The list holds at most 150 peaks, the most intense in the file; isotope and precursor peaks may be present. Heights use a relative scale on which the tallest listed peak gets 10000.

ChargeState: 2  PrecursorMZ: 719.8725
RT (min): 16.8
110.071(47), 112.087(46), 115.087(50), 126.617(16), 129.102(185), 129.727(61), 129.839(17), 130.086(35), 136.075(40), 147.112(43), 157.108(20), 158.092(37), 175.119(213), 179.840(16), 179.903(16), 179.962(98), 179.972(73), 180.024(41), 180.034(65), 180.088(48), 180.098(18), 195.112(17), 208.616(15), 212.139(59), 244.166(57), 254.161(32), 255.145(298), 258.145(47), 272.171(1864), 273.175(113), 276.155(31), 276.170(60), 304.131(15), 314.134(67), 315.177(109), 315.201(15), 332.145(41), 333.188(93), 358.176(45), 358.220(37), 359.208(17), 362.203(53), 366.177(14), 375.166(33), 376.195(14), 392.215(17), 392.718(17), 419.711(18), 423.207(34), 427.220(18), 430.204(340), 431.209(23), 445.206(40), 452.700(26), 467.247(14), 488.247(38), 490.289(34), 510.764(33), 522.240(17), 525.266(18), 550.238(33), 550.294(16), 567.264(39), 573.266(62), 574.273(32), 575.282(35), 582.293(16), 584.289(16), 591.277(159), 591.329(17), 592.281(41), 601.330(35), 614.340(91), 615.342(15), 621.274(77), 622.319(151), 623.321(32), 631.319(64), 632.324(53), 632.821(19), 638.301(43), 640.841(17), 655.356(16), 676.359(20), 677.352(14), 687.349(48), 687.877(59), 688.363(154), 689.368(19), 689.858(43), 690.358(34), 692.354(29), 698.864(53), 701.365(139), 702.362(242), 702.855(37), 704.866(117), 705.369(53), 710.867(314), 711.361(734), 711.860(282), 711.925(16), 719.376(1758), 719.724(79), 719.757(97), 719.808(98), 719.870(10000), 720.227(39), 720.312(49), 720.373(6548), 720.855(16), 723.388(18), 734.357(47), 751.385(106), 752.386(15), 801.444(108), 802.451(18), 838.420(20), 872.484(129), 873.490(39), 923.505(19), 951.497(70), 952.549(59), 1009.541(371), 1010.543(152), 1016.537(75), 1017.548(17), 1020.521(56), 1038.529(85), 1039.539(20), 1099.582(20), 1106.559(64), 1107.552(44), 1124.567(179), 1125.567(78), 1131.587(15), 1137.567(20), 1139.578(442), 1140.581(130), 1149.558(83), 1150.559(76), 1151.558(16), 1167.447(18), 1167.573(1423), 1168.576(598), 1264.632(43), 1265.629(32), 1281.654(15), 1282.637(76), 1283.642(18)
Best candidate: SARDHAISLSEPR (secure)
Monoisotopic mass: 1437.7324 Da; Mass error: -1.4 ppm; Observed mass: 1437.730 Da
Assignments:
| m/z | ion |
|---|---|
| 175.119 | y1 |
| 272.171 | y2 |
| 488.247 | y4 |
| 601.330 | y5 |
| 688.363 | y6 |
| 801.444 | y7 |
| 872.484 | y8 |
| 1009.541 | y9 |
| 1124.567 | y10 |
| 640.841 | y11²⁺ |
| 676.359 | y12²⁺ |
| 315.177 | b3 |
| 430.204 | b4 |
| 567.264 | b5 |
| 638.301 | b6 |
| 751.385 | b7 |
| 376.195 | b7²⁺ |
| 838.420 | b8 |
| 419.711 | b8²⁺ |
| 951.497 | b9 |
| 1038.529 | b10 |
| 1167.573 | b11 |
| 584.289 | b11²⁺ |
| 1264.632 | b12 |
| 157.108 | y1-H2O |
| 158.092 | y1-NH3 |
| 254.161 | y2-H2O |
| 255.145 | y2-NH3 |
| 1106.559 | y10-H2O |
| 550.238 | b5-NH3 |
| 621.274 | b6-NH3 |
| 734.357 | b7-NH3 |
| 467.247 | b9-H2O²⁺ |
| 1020.521 | b10-H2O |
| 510.764 | b10-H2O²⁺ |
| 1149.558 | b11-H2O |
| 575.282 | b11-H2O²⁺ |
| 723.388 | a7 |
| 923.505 | a9 |
| 1010.543 | a10 |
| 1139.578 | a11 |
| 710.867 | precursor-H2O²⁺ |
| 711.361 | precursor-NH3²⁺ |
| 719.870 | precursor²⁺ |
| 314.134 | internal-SEP |
| 427.220 | internal-LSEP |
| 110.071 | H immonium |
| 112.087 | R-NH3 immonium |
| 273.175 | y2 M+1 |
| 431.209 | b4 M+1 |
| 689.368 | y6 M+1 |
| 711.860 | precursor-NH3²⁺ M+1 |
| 720.373 | precursor²⁺ M+1 |
| 752.386 | b7 M+1 |
| 802.451 | y7 M+1 |
| 873.490 | y8 M+1 |
| 1039.539 | b10 M+1 |
| 1125.567 | y10 M+1 |
| 1140.581 | a11 M+1 |
| 1150.559 | b11-H2O M+1 |
| 1151.558 | b11-H2O M+2 |
| 1168.576 | b11 M+1 |
| 1265.629 | b12 M+1 |

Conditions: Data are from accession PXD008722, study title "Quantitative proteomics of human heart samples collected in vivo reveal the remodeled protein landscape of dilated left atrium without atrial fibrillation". Sample species: Homo sapiens. Sample conditions: material: right atrium biopsy; clinical group: mitral valve regurgitation; fraction: 11. The peptides result from digestion with trypsin. How were the spectra acquired? On Q Exactive, using HCD.